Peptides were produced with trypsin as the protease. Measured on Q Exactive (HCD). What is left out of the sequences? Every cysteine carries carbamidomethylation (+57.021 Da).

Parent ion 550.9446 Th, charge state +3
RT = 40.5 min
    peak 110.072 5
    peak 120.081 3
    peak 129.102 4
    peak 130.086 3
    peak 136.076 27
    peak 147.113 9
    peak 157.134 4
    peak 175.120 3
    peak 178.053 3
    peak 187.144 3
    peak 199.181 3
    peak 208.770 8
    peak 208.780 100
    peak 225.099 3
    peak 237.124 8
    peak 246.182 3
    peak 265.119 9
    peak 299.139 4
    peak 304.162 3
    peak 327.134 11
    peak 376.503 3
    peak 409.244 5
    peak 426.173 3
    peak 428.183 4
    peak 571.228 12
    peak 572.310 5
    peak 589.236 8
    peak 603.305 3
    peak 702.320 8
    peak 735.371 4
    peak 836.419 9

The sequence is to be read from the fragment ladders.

Neutral precursor mass: 1649.812 Da, from m/z 550.9446 at charge 3+.

y-ion series, C-terminus onward, starting at 19.018 (water plus a proton):
y1 147.113: +128.095 = K
y2 246.182: +99.069 = V
y3 409.244: +163.062 = Y
y4 572.310: +163.066 = Y
y5 735.371: +163.061 = Y
y6 836.419: +101.048 = T
What is left from the last y ion to MH+: 814.40 = a gap (residues unknown)

Start at 1.007 (a proton) and follow the b series from the N-terminus:
b 426.173: +425.166 = a gap (residues unknown)
b 589.236: +163.063 = Y
b 702.320: +113.084 = L/I

From b 702.320, y 836.419 and the neutral mass: 113.09 = L/I

Partial sequence: <425.166>YLLTYYYVK. Read L as L or I.

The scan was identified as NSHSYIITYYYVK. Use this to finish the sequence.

425.166: NSHS, 425.166 by calculation
Whole peptide: calculated 1649.809 Da, measured 1649.812.

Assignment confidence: 0.99
Labelled peaks: immonium H at 110.072; y1-18 at 129.102; y1-17 at 130.086; immonium Y at 136.076; y1 at 147.113; y2 at 246.182; y3 at 409.244; b4 at 426.173; internal-TYY at 428.183; b5-18 at 571.228; y4 at 572.310; b5 at 589.236; b6 at 702.320; y5 at 735.371; y6 at 836.419